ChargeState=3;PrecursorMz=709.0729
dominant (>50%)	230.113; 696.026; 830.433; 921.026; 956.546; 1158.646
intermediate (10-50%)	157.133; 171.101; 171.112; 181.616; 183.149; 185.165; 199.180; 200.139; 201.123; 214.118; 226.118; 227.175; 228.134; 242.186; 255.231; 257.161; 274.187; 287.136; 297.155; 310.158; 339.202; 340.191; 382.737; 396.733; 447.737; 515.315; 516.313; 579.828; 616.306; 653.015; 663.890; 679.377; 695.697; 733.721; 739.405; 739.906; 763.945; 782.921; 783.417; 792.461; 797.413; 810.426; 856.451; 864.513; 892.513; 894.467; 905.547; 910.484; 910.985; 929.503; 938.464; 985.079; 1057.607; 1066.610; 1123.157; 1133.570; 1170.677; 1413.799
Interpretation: GGVAGGSILSGVLKVGQEIEVR (prob. 99%)
Modifications: none | Molecular formula: C92H161N27O30 | Precursor mass error: +3.1 ppm | Matched intensity: 30% | Bond coverage: 13 of 21 | Precursor neutral mass: 2124.197 Da | Order not shown by the fragments: G1-V3, G6-I8, G16-E18, I19-E20, V21-R22
Interpreted peaks:
b3	214.118
internal GVA	228.134
y2-NH3	257.161
y2	274.187
y4	516.313
y12++	663.890
y14++	763.945
y7	830.433
b11	856.451
y17++	892.513
y18++	921.026
y8	929.503
y19++	956.546
y9	1057.607
y10	1170.677
y13	1413.799

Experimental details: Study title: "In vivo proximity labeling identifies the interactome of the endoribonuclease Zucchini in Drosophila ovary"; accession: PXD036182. The material is from Drosophila melanogaster. Conditions of this sample: material: ovary; extract: streptavidin-enriched biotinylated peptides. Digested with trypsin. The instrument in this experiment was Orbitrap Eclipse; ions were fragmented by HCD.